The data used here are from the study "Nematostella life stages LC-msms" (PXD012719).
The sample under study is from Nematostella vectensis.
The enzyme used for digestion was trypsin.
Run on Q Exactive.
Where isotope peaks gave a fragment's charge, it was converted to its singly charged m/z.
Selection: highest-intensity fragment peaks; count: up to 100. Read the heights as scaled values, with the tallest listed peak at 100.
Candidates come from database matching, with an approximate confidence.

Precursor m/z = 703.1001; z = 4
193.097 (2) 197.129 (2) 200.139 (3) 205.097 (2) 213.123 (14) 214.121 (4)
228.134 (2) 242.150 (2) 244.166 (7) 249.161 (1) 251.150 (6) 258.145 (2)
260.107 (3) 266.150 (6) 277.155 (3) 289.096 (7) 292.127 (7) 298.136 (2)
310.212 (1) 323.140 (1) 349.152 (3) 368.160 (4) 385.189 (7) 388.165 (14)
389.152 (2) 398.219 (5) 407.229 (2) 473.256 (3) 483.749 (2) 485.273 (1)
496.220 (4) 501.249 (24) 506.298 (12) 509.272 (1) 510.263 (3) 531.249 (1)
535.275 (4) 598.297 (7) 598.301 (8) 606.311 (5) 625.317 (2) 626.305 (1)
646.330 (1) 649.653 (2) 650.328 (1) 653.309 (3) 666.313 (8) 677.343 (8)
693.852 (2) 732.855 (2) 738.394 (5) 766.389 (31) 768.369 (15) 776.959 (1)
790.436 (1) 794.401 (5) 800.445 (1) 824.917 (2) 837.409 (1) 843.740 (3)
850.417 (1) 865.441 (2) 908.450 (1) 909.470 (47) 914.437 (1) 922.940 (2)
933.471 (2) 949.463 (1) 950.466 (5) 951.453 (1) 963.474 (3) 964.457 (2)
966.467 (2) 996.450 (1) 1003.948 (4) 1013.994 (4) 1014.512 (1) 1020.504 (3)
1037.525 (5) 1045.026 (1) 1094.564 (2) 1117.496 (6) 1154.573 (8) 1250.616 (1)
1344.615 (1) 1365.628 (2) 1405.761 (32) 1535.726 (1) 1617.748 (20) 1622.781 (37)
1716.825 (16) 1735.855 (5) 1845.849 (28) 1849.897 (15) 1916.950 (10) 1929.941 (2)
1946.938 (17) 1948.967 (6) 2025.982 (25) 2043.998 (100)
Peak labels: 398.219 y3 +NHK | 535.275 y4 +H | 606.311 y5 +A | 677.343 y6 +A | 790.436 y7 +L | 950.466 y8 +C(cam) | 1250.616 y11 +ATQ | 1365.628 y12 +D | 732.855 y13++ +V | 1535.726 y14 +A | 768.369 y14++ | 824.917 y15++ +I | 1849.897 y17 +SN | 1946.938 y18 +P | 649.653 y18+++ | 2043.998 y19 +P | 289.096 b2 +C(cam)Q | 388.165 b3 +V | 501.249 b4 +L | 598.301 b5 +P | 766.389 b7 +PA | 531.249 y9-NH3++ | 1929.941 y18-NH3 | 2025.982 y19-H2O | 1013.994 y19-NH3++ | 473.256 a4 | 738.394 a7 | 200.139 internal QV-CO | 228.134 internal QV | 266.150 internal PPA | 310.212 internal VLP | 509.272 internal PPSNI
Shortlist:
1. C(cam)QVLPPAPPSNIAVDATQC(cam)LAAHNHK [high]
Modifications: carbamidomethylation on C1 and carbamidomethylation on C19; Precursor mass error: -3.1 ppm; Cleavages seen: 18 of 25; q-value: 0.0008; From protein: ShKT domain-containing protein (NEMVEDRAFT_v1g240821, A7RUQ3)